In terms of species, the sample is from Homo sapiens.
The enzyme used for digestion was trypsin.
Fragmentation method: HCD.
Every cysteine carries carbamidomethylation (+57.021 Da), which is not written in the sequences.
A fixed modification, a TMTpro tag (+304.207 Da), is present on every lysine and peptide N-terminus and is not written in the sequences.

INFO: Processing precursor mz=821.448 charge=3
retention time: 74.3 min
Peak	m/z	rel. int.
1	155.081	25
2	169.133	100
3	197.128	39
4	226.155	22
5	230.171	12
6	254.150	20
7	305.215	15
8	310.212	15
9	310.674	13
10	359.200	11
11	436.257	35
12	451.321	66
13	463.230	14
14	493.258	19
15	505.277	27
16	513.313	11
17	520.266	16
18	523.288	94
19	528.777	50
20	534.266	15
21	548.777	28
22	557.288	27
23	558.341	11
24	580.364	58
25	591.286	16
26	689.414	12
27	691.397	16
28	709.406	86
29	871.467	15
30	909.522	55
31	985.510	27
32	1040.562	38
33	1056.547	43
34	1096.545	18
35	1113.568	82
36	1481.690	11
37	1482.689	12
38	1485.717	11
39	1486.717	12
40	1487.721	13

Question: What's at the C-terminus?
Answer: K (lysine).

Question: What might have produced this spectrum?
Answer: MSPPPGNAGPVIMSIEEK (prob. 0.99)

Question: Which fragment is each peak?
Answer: 451.321 y1, 580.364 y2, 709.406 y3, 909.522 y5, 1040.562 y6, 436.257 b1, 523.288 b2, 871.467 b6, 985.510 b7, 1056.547 b8, 1113.568 b9, 691.397 y3-H2O, 505.277 b2-H2O, 1096.545 b9-NH3, 155.081 internal PG, 169.133 internal PV-CO, 197.128 internal PV, 254.150 internal GPV, 310.212 internal PVI, 463.230 internal PPPGN, 534.266 internal PPPGNA, 305.215 tag ion

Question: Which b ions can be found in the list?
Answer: b1, b2, b6, b7, b8 and b9.